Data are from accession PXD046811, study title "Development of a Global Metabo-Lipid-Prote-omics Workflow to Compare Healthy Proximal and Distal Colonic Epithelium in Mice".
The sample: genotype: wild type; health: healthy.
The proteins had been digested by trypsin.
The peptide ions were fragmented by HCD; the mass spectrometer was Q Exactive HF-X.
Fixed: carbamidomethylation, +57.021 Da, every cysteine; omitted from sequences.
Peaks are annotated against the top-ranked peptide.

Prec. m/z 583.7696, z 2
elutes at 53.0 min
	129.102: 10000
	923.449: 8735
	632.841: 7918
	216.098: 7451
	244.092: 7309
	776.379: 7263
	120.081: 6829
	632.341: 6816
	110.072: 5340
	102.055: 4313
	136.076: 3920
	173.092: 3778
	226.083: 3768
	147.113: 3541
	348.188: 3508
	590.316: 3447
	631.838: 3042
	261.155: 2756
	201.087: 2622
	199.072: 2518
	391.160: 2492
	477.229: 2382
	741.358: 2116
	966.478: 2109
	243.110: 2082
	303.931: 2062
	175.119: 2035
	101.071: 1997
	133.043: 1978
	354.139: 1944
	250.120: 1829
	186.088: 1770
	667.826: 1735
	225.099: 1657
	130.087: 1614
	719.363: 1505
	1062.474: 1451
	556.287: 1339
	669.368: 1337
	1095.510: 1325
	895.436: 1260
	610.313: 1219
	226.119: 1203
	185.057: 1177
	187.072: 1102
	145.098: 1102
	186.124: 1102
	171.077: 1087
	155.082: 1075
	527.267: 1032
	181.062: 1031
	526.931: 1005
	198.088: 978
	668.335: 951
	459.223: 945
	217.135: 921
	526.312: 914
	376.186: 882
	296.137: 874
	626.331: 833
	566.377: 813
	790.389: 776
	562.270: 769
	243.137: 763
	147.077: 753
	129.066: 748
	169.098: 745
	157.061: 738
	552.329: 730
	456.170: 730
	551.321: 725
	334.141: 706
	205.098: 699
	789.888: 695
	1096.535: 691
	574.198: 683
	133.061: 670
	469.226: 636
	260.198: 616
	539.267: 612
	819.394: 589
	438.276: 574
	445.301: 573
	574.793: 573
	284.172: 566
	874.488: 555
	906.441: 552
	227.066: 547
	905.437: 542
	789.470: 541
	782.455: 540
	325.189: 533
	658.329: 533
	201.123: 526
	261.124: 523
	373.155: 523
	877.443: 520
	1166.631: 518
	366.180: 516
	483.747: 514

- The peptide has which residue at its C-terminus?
  Lysine, K.

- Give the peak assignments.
  147.113: y1 +K; 261.155: y2 +N; 348.188: y3 +S; 477.229: y4 +E; 590.316: y5 +L; 719.363: y6 +E; 776.379: y7 +G; 923.449: y8 +F; 244.092: b2 +NE; 391.160: b3 +F; 129.102: y1-18; 130.087: y1-17; 459.223: y4-18; 905.437: y8-18; 226.083: b2-18; 227.066: b2-17; 373.155: b3-18; 216.098: a2; 334.141: EFG internal; 102.055: imm E; 120.081: imm F; 906.441: y8-18 M+1

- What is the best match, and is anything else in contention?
  NEFGELESNK - 99%

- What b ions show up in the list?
  b2 and b3.

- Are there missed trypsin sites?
  None.

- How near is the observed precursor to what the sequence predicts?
  Calculated m/z 583.7698 implies an error of -0.4 ppm.